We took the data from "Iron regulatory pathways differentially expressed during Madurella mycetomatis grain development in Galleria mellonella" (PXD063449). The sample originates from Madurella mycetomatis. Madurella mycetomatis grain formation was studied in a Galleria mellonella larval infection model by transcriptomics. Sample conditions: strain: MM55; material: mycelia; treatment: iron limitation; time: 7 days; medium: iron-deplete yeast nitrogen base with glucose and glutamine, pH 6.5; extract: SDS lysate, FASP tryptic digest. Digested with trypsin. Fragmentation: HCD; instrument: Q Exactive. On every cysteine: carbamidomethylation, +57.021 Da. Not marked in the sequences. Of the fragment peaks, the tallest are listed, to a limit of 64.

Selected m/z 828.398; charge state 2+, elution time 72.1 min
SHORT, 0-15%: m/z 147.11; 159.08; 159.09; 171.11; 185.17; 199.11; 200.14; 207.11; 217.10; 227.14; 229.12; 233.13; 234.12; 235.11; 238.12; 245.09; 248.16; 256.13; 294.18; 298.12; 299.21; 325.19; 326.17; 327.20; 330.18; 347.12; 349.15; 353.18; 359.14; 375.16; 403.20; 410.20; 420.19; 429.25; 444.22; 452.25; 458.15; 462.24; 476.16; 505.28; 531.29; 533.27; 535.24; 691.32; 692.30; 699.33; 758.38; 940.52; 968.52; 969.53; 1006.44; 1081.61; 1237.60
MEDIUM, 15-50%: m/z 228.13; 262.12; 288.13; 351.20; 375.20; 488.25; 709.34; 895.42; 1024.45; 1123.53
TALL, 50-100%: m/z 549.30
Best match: ASFNLVEWCPTGFK
Match confidence: almost certain, 99%
Mods: only the fixed ones
Formula: C77H110N18O21S
Bonds covered: 11 of 13
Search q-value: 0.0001
Neutral mass: 1654.781 Da
Peak assignments: y1 147.11, y2 294.18, y3 351.20, y4 452.25, y5 549.30, y6 709.34, y7 895.42, y8 1024.45, y9 1123.53, b2 159.08, b4 420.19, b5 533.27, y5-18 531.29, y6-18 691.32, y6-17 692.30, y8-18 1006.44, b3-18 288.13, a5 505.28, int PT-28 171.11, int PT 199.11, int NL-28 200.14, int SF-28 207.11, int SF-18 217.10, int NL 228.13, int VE 229.12, int FN-28 234.12, int SF 235.11, int PTG-18 238.12, int PTG 256.13, int FN 262.12, int NLV 327.20, int WC 347.12, int SFN 349.15, int CPT 359.14, int FNL 375.20, int PTGF 403.20, int EWC-18 458.15, int SFNL 462.24, int EWC 476.16, imm. W 159.09